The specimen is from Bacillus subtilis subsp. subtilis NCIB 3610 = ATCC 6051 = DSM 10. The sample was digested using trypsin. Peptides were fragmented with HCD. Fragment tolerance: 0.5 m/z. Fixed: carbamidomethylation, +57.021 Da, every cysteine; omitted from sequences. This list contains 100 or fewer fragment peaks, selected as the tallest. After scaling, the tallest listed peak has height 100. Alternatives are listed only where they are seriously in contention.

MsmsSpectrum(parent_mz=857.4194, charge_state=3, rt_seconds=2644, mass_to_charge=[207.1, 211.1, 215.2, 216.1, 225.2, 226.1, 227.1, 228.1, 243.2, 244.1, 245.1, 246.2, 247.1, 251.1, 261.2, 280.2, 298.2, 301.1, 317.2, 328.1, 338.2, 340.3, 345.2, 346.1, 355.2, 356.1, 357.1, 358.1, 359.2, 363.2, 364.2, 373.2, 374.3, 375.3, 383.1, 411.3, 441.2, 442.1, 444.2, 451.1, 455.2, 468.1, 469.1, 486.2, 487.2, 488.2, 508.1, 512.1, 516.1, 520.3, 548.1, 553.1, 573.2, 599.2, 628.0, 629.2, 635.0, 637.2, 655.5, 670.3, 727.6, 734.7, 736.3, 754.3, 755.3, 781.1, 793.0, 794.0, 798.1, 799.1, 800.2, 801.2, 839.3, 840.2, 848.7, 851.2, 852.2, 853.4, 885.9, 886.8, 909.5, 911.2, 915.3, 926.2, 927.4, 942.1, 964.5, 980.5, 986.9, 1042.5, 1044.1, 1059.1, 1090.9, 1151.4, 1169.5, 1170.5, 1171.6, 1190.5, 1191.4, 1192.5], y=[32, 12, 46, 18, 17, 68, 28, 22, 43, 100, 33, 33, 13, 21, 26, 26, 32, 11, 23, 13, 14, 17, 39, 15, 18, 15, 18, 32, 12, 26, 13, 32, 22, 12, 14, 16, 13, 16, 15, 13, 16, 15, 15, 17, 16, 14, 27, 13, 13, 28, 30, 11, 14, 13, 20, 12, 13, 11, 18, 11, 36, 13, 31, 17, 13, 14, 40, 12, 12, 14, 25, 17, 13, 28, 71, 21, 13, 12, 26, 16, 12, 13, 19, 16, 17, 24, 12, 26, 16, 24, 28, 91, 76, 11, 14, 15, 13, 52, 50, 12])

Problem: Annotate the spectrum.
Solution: 451.1 (y3 +M(+15.99)ER) | 508.1 (y4 +G) | 637.2 (y5 +E) | 800.2 (y6 +Y) | 915.3 (y7 +D) | 1044.1 (y8 +E) | 942.1 (y15++) | 1090.9 (y18++ +PSI) | 727.6 (y18+++) | 244.1 (b3 +VGS) | 226.1 (y3++ or b3-H2O)

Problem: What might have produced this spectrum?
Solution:
- VGSFPSILHSYKPLEDYEGM(+15.99)ER - 90%

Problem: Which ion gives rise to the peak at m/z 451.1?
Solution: The ion at m/z 451.1 is y3, corresponding to the last 3 residues (MER), charge 1+.

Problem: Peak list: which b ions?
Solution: b3.